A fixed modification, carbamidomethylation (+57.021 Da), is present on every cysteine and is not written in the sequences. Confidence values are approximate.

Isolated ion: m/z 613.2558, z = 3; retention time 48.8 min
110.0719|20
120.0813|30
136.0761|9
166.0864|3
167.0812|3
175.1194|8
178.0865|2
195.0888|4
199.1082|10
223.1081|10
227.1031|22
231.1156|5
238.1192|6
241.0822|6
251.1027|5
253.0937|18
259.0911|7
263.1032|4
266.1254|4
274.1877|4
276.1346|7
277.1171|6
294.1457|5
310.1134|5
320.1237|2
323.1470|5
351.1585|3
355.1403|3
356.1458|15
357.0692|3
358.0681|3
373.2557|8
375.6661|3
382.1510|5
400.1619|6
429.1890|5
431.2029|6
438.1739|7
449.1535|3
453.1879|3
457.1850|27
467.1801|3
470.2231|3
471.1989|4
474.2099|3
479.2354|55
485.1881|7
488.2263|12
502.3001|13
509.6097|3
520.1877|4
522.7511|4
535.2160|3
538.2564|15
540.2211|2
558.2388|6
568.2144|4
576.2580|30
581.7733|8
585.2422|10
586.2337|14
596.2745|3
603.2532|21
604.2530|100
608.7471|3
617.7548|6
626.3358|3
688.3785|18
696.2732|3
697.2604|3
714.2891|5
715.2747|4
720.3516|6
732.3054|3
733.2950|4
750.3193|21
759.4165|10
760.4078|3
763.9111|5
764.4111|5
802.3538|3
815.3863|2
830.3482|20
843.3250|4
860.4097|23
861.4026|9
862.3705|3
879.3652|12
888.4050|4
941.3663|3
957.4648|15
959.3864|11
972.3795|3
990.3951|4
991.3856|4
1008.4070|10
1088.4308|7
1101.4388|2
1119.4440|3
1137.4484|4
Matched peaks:
604.2530  b5
576.2580  a5
120.0813  immonium F
457.1850  b4
227.1031  int PE
603.2532  y5
750.3193  y6
830.3482  b7
110.0719  immonium H
253.0937  b2
356.1458  int PEE
488.2263  y4
879.3652  y7
959.3864  b8
199.1082  int PE-CO
585.2422  y5-H2O
1008.4070  y8
259.0911  int EE
438.1739  int DGHQ
485.1881  int PEEE
1088.4308  b9
276.1346  y2-H2O
241.0822  int EE-H2O
400.1619  b3
431.2029  y3
617.7548  y10++
277.1171  y2-NH3
429.1890  a4
382.1510  b3-H2O
310.1134  int DGH
323.1470  int GHQ
294.1457  y2
1137.4484  y9
990.3951  y8-H2O
195.0888  int GH
471.1989  y4-NH3
733.2950  y6-NH3
991.3856  y8-NH3
263.1032  int DF
266.1254  int HQ
732.3054  y6-H2O
608.7471  y10-H2O++
351.1585  b6++
375.6661  y6++
166.0864  y1
802.3538  a7
1119.4440  y9-H2O
320.1237  int DFG
Proposed sequence: HDFGFPEEEFDGHQF
P(correct): 99%
Modified residues: none
Formula: C85H104N20O27
Monoisotopic mass: 1836.7380 Da
Error: +4.1 ppm
Bonds covered: 13 of 14
Protein's organism: Homo sapiens
Neutral mass: 1836.746 Da

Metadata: organism=Homo sapiens. How were the ions fragmented? By HCD.